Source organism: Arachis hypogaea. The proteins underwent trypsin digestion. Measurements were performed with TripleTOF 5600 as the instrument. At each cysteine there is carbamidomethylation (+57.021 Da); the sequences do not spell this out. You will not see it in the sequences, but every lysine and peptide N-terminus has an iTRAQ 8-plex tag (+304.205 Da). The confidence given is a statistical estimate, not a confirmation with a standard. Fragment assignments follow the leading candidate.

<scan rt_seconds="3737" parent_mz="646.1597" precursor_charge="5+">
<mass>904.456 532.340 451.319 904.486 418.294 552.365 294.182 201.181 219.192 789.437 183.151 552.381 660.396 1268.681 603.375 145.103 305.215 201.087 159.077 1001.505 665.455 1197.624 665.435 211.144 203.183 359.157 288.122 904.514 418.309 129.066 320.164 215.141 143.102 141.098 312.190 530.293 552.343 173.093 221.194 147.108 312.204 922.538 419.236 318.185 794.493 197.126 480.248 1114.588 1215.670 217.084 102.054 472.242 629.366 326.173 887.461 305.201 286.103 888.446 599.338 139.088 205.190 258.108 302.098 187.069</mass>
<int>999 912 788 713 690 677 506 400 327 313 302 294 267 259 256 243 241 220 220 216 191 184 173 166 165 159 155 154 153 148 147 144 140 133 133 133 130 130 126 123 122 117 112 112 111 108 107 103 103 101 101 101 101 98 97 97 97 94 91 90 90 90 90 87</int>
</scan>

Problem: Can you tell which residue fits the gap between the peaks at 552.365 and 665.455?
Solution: Delta = 113.090; match: leucine or isoleucine (L/I) (residue mass 113.084).

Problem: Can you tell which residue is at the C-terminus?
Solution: Residue: lysine (K).

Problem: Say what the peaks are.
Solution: imm. E (102.054); AG internal (129.066); TG internal (159.077); TA internal (173.093); GE internal (187.069); EA internal (201.087); PI internal (211.144); AGE internal (258.108); PIT-H2O internal (294.182); GED internal (302.098); PIT internal (312.190); DPI internal (326.173); SEAA internal (359.157); b1 (418.294); y1 (451.319); PITAF internal (530.293); b2 (532.340); y2 (552.365); b3 (603.375); PITAFV internal (629.366); b4 (660.396); y3 (665.455); b5 (789.437); y4 (794.493); b6 (904.456); y6 (922.538); b7 (1001.505); b8 (1114.588); b9-H2O (1197.624); b9 (1215.670); b10-H2O (1268.681)

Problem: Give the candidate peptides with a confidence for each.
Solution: LNAGEDPITAFVLSSEAALTGAELTK [99%]

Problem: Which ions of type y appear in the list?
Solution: y1, y2, y3, y4 and y6.

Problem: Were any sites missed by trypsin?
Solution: Count: 0.